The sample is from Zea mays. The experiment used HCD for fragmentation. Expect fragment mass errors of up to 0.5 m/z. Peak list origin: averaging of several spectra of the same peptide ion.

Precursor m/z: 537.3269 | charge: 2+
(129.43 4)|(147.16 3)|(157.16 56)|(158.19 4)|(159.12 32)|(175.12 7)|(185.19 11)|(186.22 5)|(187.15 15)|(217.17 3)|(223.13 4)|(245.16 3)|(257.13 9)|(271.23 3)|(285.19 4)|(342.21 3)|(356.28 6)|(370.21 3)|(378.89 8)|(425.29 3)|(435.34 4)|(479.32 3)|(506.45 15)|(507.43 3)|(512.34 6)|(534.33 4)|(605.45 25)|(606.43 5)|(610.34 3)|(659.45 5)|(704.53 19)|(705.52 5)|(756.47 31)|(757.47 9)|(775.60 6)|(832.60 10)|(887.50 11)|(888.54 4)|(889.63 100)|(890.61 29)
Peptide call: AIGGAVVAFLR (prob. 0.99)
Modified residues: none
Peak identities: 175.12 is y1; 435.34 is y3; 506.45 is y4; 605.45 is y5; 704.53 is y6; 775.60 is y7; 832.60 is y8; 889.63 is y9; 185.19 is b2; 370.21 is b5; 157.16 is a2 or y1-H2O; 507.43 is y4 isotope; 606.43 is y5 isotope; 705.52 is y6 isotope; 890.61 is y9 isotope